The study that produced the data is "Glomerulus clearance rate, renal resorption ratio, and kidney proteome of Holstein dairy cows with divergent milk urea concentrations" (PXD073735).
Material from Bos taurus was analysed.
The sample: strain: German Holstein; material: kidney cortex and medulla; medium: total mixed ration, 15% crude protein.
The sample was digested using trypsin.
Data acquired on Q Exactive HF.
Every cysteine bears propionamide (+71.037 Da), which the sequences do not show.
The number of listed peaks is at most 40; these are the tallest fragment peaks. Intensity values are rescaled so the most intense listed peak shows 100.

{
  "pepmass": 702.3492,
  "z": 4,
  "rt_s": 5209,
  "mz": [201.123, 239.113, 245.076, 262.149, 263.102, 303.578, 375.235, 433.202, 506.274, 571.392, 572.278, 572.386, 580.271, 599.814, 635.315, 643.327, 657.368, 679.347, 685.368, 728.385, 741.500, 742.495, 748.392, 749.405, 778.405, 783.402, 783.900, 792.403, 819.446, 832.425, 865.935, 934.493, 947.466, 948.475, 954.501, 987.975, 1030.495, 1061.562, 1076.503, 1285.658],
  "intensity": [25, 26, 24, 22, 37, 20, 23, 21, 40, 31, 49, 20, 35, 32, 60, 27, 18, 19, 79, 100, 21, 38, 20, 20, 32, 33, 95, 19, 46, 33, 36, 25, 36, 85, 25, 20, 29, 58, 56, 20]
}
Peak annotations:
m/z 262.149: y2
m/z 375.235: y3
m/z 506.274: y4
m/z 635.315: y5
m/z 748.392: y6
m/z 819.446: y7
m/z 948.475: y8
m/z 1061.562: y9
m/z 599.814: y10^2
m/z 1285.658: y11
m/z 643.327: y11^2
m/z 728.385: y13^2
m/z 792.403: y14^2
m/z 865.935: y15^2
m/z 987.975: y17^2
m/z 783.402: y20^3
m/z 239.113: b2
m/z 572.278: b5
m/z 685.368: b6
m/z 832.425: b7
m/z 947.466: b8
m/z 1076.503: b9
m/z 783.900: y14-NH3^2
m/z 657.368: a6
m/z 201.123: LS internal
m/z 245.076: DE internal
m/z 263.102: FD internal
Interpretation: THYGLLFDEFQGLSHLEALEMLSR
Assignment confidence: confident
Theoretical neutral mass: 2805.3796 Da; Bonds covered: 19 of 23; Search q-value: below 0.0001; Order not shown by the fragments: T1-H2, Y3-G4, G12-L13, S23-R24